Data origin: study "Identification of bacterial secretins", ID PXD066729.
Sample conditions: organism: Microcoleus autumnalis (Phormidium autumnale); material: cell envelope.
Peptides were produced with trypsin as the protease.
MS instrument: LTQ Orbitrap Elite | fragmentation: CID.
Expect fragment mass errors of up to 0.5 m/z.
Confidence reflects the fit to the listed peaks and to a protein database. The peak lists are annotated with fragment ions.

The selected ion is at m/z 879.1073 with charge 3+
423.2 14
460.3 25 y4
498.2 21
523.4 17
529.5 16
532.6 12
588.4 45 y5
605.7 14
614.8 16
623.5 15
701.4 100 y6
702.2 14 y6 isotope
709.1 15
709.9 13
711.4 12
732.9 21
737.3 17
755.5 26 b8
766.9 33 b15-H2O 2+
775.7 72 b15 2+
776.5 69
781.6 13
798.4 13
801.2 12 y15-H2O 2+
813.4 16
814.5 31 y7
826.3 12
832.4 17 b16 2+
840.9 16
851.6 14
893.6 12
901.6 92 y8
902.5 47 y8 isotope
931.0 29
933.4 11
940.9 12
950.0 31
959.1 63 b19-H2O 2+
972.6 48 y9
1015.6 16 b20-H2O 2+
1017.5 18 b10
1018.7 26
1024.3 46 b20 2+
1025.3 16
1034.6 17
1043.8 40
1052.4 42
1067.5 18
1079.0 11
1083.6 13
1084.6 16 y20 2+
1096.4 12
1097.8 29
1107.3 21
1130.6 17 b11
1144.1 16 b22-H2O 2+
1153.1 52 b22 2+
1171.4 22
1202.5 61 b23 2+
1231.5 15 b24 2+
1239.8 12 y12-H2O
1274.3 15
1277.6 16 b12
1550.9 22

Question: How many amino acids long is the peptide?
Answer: Peptide length = 25 residues.

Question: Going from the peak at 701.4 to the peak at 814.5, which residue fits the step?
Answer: The separation is 113.1, consistent with leucine or isoleucine (L/I) at residue mass 113.1.

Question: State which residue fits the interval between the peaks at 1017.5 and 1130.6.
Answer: Between the peaks lies a gap of 113.1, matching leucine or isoleucine (L/I), for which the residue mass is 113.1.

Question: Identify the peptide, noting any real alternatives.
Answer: GPGQQTSVDFLM[Oxidation]TGDLASIIQEVGR - 99%

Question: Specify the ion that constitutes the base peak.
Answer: For m/z 701.4, the assignment is y6: the last 6 residues (IQEVGR), charge 1+.

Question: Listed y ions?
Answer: y4, y5, y6, y7, y8, y9 and y20.

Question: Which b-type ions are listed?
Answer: b8, b10, b11, b12, b15, b16, b20, b22, b23 and b24.

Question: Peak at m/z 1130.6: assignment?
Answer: The signal at m/z 1130.6 corresponds to b11, namely the first 11 residues (GPGQQTSVDFL), charge 1+.